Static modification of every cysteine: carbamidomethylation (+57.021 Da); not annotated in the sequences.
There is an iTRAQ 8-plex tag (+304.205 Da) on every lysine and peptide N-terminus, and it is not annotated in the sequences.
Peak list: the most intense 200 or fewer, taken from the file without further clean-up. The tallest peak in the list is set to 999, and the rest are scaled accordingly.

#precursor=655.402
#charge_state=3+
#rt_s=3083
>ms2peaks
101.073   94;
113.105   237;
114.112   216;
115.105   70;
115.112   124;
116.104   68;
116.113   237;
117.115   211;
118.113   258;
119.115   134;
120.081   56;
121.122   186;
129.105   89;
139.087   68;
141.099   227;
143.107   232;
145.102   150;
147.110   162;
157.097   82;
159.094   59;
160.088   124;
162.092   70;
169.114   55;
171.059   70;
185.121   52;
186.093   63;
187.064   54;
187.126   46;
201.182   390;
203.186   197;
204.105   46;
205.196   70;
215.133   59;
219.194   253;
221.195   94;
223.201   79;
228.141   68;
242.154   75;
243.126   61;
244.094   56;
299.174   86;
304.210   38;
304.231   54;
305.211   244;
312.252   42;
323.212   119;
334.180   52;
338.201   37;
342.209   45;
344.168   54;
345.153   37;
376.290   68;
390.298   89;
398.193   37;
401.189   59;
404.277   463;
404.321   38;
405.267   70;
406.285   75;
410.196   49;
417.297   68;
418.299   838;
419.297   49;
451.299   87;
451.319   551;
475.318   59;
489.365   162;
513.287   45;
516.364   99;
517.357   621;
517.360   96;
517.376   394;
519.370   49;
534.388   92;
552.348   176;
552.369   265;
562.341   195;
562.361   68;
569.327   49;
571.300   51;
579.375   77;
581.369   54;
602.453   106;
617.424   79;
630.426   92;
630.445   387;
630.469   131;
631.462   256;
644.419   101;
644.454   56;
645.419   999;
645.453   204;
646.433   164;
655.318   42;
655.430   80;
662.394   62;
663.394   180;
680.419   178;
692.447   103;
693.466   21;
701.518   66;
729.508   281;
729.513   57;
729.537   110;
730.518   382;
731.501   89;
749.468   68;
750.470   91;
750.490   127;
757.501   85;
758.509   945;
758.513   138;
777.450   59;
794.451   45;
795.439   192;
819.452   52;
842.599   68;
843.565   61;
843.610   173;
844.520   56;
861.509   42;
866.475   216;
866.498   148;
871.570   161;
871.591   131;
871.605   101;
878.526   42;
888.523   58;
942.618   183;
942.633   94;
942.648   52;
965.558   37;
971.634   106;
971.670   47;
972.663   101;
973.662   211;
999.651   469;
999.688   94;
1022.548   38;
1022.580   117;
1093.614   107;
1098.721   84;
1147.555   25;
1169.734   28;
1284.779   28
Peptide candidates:
#1 IVQLLAGVADQTK 99%
Modifications: only the fixed ones
Calculated monoisotopic mass: 1963.1927 Da
Source protein: Electrogenic aspartate/glutamate antiporter SLC25A12, mitochondrial (Slc25a12, Q8BH59)
Species: Mus musculus
Precursor neutral mass: 1963.184 Da
Order not fixed by the main ion series: none
Peaks accounted for: reporter (113.105) | reporter (114.112) | reporter (115.105) | reporter (115.112) | reporter (116.104) | reporter (116.113) | reporter (117.115) | reporter (118.113) | reporter (119.115) | reporter (121.122) | int AGVA (299.174) | intact tag (305.211) | a1+ (390.298) | b1+ (418.299) | y1+ (451.319) | a2+ (489.365) | b2+ (517.360) | y2+ (552.369) | a3+ (617.424) | b3+ (645.419) | y3-NH3+ (663.394) | y3+ (680.419) | a4+ (730.518) | b4+ (758.509) | y4-H2O+ (777.450) | y4+ (795.439) | y5+ (866.498) | b5+ (871.591) | b6+ (942.633) | y6+ (965.558) | b7+ (999.651) | y7+ (1022.580) | y8+ (1093.614) | b8+ (1098.721) | b10+ (1284.779)

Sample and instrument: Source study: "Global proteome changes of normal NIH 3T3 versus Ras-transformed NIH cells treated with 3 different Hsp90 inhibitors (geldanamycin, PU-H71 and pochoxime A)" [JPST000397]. Sample from Mus musculus. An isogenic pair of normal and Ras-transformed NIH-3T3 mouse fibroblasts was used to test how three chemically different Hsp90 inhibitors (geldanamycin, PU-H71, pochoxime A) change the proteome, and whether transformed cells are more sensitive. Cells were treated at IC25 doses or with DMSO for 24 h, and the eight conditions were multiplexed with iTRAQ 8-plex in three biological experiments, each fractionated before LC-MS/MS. The sample: material: cultured fibroblast cells; time: 24 h treatment; medium: DMEM with 10% fetal bovine serum; mixed in run: normal NIH-3T3 and Ras-transformed NIH-3T3 cells treated with vehicle (DMSO), geldanamycin, PU-H71 or pochoxime A. Cleavage enzyme: trypsin. MS used: TripleTOF 5600.